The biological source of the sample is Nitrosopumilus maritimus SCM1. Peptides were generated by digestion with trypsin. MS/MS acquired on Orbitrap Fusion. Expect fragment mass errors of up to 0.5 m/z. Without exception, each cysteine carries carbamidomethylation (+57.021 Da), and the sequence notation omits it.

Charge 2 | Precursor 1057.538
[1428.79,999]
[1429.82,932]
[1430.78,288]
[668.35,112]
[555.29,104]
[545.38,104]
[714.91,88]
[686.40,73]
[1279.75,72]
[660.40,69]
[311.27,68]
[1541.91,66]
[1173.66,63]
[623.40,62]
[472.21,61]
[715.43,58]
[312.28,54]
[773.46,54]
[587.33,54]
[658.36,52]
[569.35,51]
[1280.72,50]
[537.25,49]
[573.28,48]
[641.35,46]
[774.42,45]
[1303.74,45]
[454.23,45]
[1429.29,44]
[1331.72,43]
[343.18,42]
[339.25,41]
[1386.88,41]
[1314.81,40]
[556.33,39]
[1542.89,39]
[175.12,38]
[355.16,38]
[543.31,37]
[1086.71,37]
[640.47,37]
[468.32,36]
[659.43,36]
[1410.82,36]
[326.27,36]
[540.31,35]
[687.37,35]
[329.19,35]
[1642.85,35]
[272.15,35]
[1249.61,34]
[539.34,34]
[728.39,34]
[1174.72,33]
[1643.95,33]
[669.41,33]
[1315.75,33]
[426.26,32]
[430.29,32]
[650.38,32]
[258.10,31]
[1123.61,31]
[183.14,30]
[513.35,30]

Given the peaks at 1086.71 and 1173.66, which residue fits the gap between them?
It works out to 86.95, which fits serine (S) (residue mass 87.03).

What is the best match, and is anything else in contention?
EAGVDTLPGTSAEILDQELR, 0.99

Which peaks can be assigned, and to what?
175.12 y1+, 545.38 y4+, 660.40 y5+, 773.46 y6+, 1086.71 y9+, 1173.66 y10+, 587.33 y10++, 1331.72 y12+, 1428.79 y13+, 714.91 y13++, 1541.91 y14+, 1642.85 y15+, 258.10 b3+, 472.21 b5+, 573.28 b6+, 686.40 b7+, 1410.82 y13-H2O+, 183.14 b2-H2O+, 339.25 b4-H2O+, 454.23 b5-H2O+, 555.29 b6-H2O+, 668.35 b7-H2O+, 329.19 a4+, 658.36 a7+, 556.33 b6-H2O+ 13C, 669.41 b7-H2O+ 13C, 687.37 b7+ 13C, 1174.72 y10+ 13C, 1542.89 y14+ 13C, 1643.95 y15+ 13C